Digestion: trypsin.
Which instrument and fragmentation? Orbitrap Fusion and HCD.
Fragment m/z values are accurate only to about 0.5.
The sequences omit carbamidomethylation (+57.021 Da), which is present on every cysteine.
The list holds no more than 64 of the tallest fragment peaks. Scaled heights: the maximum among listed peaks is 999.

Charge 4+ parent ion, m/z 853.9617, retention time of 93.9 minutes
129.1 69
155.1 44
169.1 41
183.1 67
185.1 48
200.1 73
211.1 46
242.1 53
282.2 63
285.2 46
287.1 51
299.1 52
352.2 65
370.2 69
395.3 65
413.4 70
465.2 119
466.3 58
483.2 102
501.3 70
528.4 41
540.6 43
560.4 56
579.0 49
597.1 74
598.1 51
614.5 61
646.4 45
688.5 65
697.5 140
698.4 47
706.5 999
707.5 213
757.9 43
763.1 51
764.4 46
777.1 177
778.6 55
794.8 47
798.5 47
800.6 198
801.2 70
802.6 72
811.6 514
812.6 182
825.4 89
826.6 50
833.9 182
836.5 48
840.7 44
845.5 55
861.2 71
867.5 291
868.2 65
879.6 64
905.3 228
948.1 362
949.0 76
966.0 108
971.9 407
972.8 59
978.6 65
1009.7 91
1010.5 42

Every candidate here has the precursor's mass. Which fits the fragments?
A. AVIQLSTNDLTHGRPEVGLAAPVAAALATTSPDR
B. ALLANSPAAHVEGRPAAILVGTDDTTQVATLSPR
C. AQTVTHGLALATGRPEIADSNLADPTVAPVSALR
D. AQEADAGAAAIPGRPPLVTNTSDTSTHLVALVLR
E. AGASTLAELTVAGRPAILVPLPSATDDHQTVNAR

AGASTLAELTVAGRPAILVPLPSATDDHQTVNAR, candidate E.

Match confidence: 0.99
Fragment assignments: y13 2+ = 706.5, y15 2+ = 811.6, y28 3+ = 971.9, y27 3+ = 948.1, y25 3+ = 867.5, y26 3+ = 905.3, y23 3+ = 800.6, y24 3+ = 833.9, y22 3+ = 777.1, b6-H2O = 483.2, y19 2+ = 1009.7, y7 = 825.4, b3 = 200.1, b6 = 501.3, b5-H2O = 370.2, b2 = 129.1, y6 = 688.5, y5 = 560.4, b4 = 287.1